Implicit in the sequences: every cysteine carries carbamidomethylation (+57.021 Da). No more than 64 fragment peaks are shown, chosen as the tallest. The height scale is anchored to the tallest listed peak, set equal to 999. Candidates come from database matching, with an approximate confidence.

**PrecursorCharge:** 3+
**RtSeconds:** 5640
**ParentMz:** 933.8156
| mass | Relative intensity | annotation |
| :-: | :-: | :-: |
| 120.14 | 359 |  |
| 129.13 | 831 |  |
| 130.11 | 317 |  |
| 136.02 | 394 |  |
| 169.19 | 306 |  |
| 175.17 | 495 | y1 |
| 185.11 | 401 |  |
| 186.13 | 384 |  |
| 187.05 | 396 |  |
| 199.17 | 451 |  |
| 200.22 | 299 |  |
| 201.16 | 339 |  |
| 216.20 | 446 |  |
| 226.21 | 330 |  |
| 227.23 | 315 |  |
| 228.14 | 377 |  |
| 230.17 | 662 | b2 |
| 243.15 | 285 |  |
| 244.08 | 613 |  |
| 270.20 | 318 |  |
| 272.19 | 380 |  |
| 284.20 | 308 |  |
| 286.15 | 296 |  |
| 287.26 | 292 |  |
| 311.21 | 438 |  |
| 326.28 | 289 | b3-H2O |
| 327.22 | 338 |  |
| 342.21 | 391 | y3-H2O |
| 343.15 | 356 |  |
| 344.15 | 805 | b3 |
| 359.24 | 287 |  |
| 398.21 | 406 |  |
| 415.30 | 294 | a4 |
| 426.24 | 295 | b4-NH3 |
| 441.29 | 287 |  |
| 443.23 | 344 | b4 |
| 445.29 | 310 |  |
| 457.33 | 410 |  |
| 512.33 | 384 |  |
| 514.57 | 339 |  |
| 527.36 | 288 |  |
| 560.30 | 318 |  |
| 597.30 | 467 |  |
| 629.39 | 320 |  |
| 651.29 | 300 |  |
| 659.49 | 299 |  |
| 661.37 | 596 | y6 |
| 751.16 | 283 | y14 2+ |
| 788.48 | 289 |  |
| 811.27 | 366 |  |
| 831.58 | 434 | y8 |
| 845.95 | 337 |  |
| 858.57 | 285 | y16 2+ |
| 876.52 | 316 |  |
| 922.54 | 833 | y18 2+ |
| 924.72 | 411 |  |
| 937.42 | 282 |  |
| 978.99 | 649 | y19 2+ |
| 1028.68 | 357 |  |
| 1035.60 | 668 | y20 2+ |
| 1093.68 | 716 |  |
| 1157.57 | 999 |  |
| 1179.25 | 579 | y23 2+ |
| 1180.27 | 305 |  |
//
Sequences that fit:
* NDNVTSVLIGASKPSQIEDAVGMLANR (0.90)
PTMs: none
Formula: C117H199N35O42S
Theoretical neutral mass: 2798.4233 Da
Precursor error: +0.6 ppm
Matched intensity: 30%
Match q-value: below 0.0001
Measured neutral mass: 2798.425 Da
Order not fixed by the main ion series: N1-D2, T5-V7, G10-A11, S12-K13, P14-D19, A20-V21, G22-N26

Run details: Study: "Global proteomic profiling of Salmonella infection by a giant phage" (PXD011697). Organism(s): Salmonella phage SPN3US. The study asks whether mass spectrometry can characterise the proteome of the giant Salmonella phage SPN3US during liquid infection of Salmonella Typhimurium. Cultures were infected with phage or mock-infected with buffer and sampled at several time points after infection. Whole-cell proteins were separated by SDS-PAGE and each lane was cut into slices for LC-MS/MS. Conditions of this sample: material: cells; medium: M9CA medium with glucose. The peptides come from proteins digested with trypsin. The instrument used was Orbitrap Fusion Lumos. Fragment masses are of low resolution, good to about 0.5 m/z.